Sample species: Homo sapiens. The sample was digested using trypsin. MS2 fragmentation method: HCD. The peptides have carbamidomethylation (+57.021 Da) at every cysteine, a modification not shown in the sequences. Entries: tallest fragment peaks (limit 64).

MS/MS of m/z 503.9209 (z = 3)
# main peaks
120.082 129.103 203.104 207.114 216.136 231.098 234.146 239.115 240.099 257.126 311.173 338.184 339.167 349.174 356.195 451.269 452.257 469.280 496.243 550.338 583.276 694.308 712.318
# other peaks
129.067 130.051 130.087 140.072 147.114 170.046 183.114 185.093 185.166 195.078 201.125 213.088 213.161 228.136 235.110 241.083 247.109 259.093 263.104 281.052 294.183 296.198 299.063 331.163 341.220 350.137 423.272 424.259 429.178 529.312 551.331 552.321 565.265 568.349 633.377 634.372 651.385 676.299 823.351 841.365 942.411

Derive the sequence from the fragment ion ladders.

The precursor ion (m/z 503.9209, charge 3+) has a neutral mass of 1508.741 Da.

y series, reading in from the C-terminus, initial value water plus a proton (19.018):
y1 147.114: +128.096 = K
y2 234.146: +87.032 = S
y3 349.174: +115.028 = D
y4 496.243: +147.069 = F
y5 583.276: +87.033 = S
y6 712.318: +129.042 = E
y7 841.365: +129.047 = E
y8 942.411: +101.046 = T
Interval from the last y ion to the full peptide (MH+): 567.34 = residues left unassigned

With a proton (1.007) as the starting point, the b ladder from the N-terminus reads:
b2 257.126: +256.119 = a mass that would fit Q + Q
b3 356.195: +99.069 = V
b4 469.280: +113.085 = L/I
b5 568.349: +99.069 = V

Together the steps give [256.119]VLVTEESFDSK, with each open stretch written as its mass. Leu and Ile weigh the same, so both are written L.

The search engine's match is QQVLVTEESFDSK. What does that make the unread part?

- QQ: calculated 256.117, observed 256.119
Calculated mass 1508.736 Da; observed 1508.741 Da.

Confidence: high
Peak annotations:
120.082: imm. F
129.103: y1-H2O
130.087: y1-NH3
147.114: y1
183.114: internal VT-H2O
185.166: internal VL-CO
201.125: internal VT
203.104: internal TE-CO
207.114: internal SF-CO
213.088: internal TE-H2O
213.161: internal VL
216.136: y2-H2O
228.136: internal QV
231.098: internal TE
234.146: y2
235.110: internal SF
239.115: b2-H2O
240.099: b2-NH3
241.083: internal EE-H2O
257.126: b2
259.093: internal EE
263.104: internal FD
331.163: y3-H2O
338.184: b3-H2O
339.167: b3-NH3
341.220: internal QVL
349.174: y3
350.137: internal SFD
356.195: b3
451.269: b4-H2O
452.257: b4-NH3
469.280: b4
496.243: y4
550.338: b5-H2O
565.265: y5-H2O
568.349: b5
583.276: y5
651.385: b6-H2O
694.308: y6-H2O
712.318: y6
823.351: y7-H2O
841.365: y7
942.411: y8